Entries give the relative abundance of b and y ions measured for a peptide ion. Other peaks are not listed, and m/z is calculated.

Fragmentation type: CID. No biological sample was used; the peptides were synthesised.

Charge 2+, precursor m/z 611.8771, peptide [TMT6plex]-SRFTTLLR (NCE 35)
175.1190,113 = y1+
288.2030,32 = y2+
317.2022,16 = b1+
401.2871,48 = y3+
411.7372,48 = b5++
453.7796,64 = y7++
468.2792,177 = b6++
473.3033,210 = b2+
502.3347,97 = y4+
524.8213,580 = b7++
620.3718,16 = b3+
721.4194,64 = b4+
750.4509,274 = y6+
822.4671,32 = b5+
906.5519,16 = y7+
935.5512,145 = b6+
1048.6353,999 = b7+

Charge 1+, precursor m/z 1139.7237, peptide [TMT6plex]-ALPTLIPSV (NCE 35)
414.2914,100 = b2+
612.3918,70 = b4+
725.4759,470 = b5+
726.4396,80 = y7+
838.5599,999 = b6+
839.5237,170 = y8+
1022.6448,30 = b8+

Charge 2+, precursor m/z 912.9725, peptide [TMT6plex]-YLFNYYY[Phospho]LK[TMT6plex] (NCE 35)
376.2757,609 = y1+
393.2336,480 = b1+
489.3598,280 = y2+
506.3176,559 = b2+
586.7831,40 = y6++
653.3860,529 = b3+
660.3174,20 = y7++
716.8594,30 = y8++
732.3895,290 = y3+
767.4290,589 = b4+
895.4528,999 = y4+
930.4922,320 = b5+
1058.5161,609 = y5+
1093.5555,290 = b6+
1172.5591,569 = y6+
1319.6274,529 = y7+
1336.5852,210 = b7+
1432.7115,350 = y8+
1449.6693,330 = b8+

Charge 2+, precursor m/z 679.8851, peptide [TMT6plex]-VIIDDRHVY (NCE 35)
281.1496,8 = y2+
329.2386,190 = b1+
345.1719,8 = y5++
418.2085,91 = y3+
442.3227,165 = b2+
471.2845,157 = b6++
515.7695,8 = y8++
539.8140,215 = b7++
555.4067,99 = b3+
574.3096,462 = y4+
589.3481,669 = b8++
670.4337,999 = b4+
689.3365,826 = y5+
785.4606,380 = b5+
804.3635,66 = y6+
917.4476,107 = y7+
941.5618,107 = b6+
1030.5316,223 = y8+
1078.6206,17 = b7+

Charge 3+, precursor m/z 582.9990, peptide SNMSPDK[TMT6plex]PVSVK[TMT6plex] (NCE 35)
202.0822,50 = b2+
333.1227,40 = b3+
376.2757,120 = y1+
379.7523,370 = y5++
420.1548,140 = b4+
475.3441,80 = y2+
495.2498,330 = b7++
517.2075,20 = b5+
543.7762,80 = b8++
558.3813,150 = y6++
562.3762,350 = y3+
593.3104,110 = b9++
615.8947,50 = y7++
632.2344,20 = b6+
636.8264,100 = b10++
661.4446,60 = y4+
664.4211,999 = y8++
686.3606,80 = b11++
707.9371,430 = y9++
758.4974,460 = y5+
773.4574,120 = y10++
989.4924,120 = b7+

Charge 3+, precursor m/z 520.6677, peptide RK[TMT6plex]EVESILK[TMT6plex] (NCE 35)
376.2757,200 = y1+
489.3598,300 = y2+
514.3663,999 = b2+
592.8636,100 = b8++
602.4438,100 = y3+
702.4473,300 = y8++

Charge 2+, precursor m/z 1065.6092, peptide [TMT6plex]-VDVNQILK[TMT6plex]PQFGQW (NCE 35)
329.2386,30 = b1+
333.1557,20 = y2+
444.2656,230 = b2+
537.2456,50 = y4+
543.3340,70 = b3+
560.3110,10 = y7++
657.3769,90 = b4+
665.3042,10 = y5+
684.9344,340 = b8++
733.4608,20 = b9++
762.3569,539 = y6+
785.4355,270 = b5+
797.4901,260 = b10++
843.9801,10 = y12++
871.0243,190 = b11++
898.5195,340 = b6+
899.5350,300 = b12++
901.4935,10 = y13++
963.5643,629 = b13++
1011.6036,360 = b7+
1119.6149,300 = y7+
1232.6989,220 = y8+
1345.7830,90 = y9+
1368.8615,999 = b8+
1473.8416,40 = y10+
1587.8845,60 = y11+
1593.9729,10 = b10+
1686.9529,60 = y12+
1801.9799,40 = y13+

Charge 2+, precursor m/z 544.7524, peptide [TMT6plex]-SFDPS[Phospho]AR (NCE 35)
175.1190,220 = y1+
246.1561,290 = y2+
255.6072,20 = y4++
313.1207,10 = y5++
317.2022,30 = b1+
386.6549,80 = y6++
413.1544,140 = y3+
464.2707,20 = b2+
510.2072,480 = y4+
579.2976,999 = b3+
772.3026,10 = y6+
843.3487,210 = b5+
914.3858,60 = b6+

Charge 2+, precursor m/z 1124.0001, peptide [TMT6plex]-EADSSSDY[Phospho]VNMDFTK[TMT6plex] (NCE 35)
359.2128,90 = b1+
376.2757,160 = y1+
430.2499,80 = b2+
477.3234,110 = y2+
542.2889,10 = y7++
545.2769,769 = b3+
624.3918,739 = y3+
632.3089,130 = b4+
663.8038,10 = y8++
719.3409,100 = b5+
721.3173,30 = y9++
739.4188,180 = y4+
806.3729,60 = b6+
808.3492,30 = y11++
851.8653,20 = y12++
870.4592,120 = y5+
909.3787,20 = y13++
921.3999,599 = b7+
944.8973,20 = y14++
984.5022,230 = y6+
1083.5706,999 = y7+
1164.4296,70 = b8+
1263.4979,130 = b9+
1326.6002,410 = y8+
1377.5409,80 = b10+
1441.6272,70 = y9+
1508.5814,90 = b11+
1528.6592,120 = y10+
1615.6913,60 = y11+
1623.6083,340 = b12+
1702.7233,380 = y12+
1770.6768,30 = b13+
1817.7502,40 = y13+
1871.7244,20 = b14+
1888.7874,70 = y14+

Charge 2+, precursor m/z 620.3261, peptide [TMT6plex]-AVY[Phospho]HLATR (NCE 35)
175.1190,200 = y1+
230.6475,999 = y4++
276.1666,599 = y2+
299.1770,40 = y5++
301.2073,619 = b1+
347.2037,500 = y3+
390.6858,350 = b4++
400.2757,440 = b2+
420.6918,100 = y6++
447.2278,500 = b5++
460.2878,300 = y4+
470.2260,120 = y7++
482.7464,519 = b6++
533.2702,290 = b7++
597.3467,549 = y5+
643.3054,210 = b3+
780.3643,460 = b4+
840.3764,340 = y6+
893.4484,749 = b5+
939.4448,500 = y7+
964.4855,679 = b6+
1065.5332,549 = b7+

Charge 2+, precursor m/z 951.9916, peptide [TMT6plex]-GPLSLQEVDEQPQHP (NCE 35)
381.1881,10 = y3+
478.2408,110 = y4+
584.3605,60 = b4+
603.7729,20 = y10++
606.2994,10 = y5+
697.4446,90 = b5+
735.3420,110 = y6+
760.3730,20 = y13++
808.8994,40 = y14++
825.5032,100 = b6+
850.3690,60 = y7+
894.4599,999 = b14++
954.5458,20 = b7+
1053.6141,140 = b8+
1078.4800,20 = y9+
1168.6411,280 = b9+
1206.5386,20 = y10+
1297.6837,160 = b10+
1319.6227,10 = y11+
1425.7423,440 = b11+
1650.8536,130 = b13+

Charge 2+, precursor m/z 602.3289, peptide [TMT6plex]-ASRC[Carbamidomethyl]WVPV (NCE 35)
215.1390,260 = y2+
301.2073,20 = b1+
314.2074,10 = y3+
352.6892,70 = b4++
388.2393,10 = b2+
408.7129,20 = y6++
445.7289,320 = b5++
495.2631,999 = b6++
500.2867,190 = y4+
543.7894,280 = b7++
544.3405,130 = b3+
704.3711,10 = b4+
816.4185,20 = y6+
890.4504,50 = b5+
903.4506,50 = y7+
989.5189,559 = b6+

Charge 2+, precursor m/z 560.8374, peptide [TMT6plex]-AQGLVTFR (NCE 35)
175.1190,180 = y1+
301.2073,300 = b1+
318.1974,20 = y5++
322.1874,80 = y2+
423.2350,110 = y3+
429.2659,230 = b2+
486.2874,210 = b3+
522.3035,120 = y4+
599.3714,689 = b4+
635.3875,60 = y5+
692.4090,350 = y6+
698.4398,999 = b5+
799.4875,669 = b6+
820.4676,450 = y7+
946.5559,230 = b7+

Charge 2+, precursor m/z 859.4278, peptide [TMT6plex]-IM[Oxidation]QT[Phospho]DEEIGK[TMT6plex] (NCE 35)
343.2543,183 = b1+
376.2757,376 = y1+
402.7369,11 = y5++
433.2972,344 = y2+
460.2503,11 = y6++
490.2897,97 = b2+
546.3813,462 = y3+
618.3483,118 = b3+
675.4238,301 = y4+
688.3043,54 = y9++
799.3622,86 = b4+
804.4664,977 = y5+
914.3892,462 = b5+
919.4934,999 = y6+
1043.4318,129 = b6+
1100.5074,86 = y7+
1172.4744,215 = b7+
1285.5585,172 = b8+
1342.5800,107 = b9+
1375.6014,97 = y9+